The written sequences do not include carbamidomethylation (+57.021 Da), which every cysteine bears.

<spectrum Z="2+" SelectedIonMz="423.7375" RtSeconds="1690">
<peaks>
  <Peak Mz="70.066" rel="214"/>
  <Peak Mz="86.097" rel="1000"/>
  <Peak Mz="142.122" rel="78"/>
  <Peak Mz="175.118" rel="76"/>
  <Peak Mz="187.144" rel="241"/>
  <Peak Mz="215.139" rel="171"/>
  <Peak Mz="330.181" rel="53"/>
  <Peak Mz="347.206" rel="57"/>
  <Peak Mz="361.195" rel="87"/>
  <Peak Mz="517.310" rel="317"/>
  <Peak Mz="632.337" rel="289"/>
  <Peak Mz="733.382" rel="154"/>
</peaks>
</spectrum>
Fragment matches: imm. L/I (86.097), y1 (175.118), a2 (187.144), b2 (215.139), y3-NH3 (330.181), y3 (347.206), y5 (517.310), y6 (632.337), y7 (733.382)
Suggested sequence: ITDGLTAR
Certainty: 99%
Could also be: none
PTMs: none
Chemical formula: C35H63N11O13
Precursor error: -0.3 ppm
Matched intensity: 86%
Bonds covered: 5 of 7
Order not fixed by the main ion series: G4-L5, T6-A7

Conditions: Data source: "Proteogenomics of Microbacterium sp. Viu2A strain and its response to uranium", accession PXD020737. The sample under study is from Microbacterium sp. Recorded for this sample: strain: Viu2A. Protease: trypsin. Instrument of acquisition: Q Exactive HF.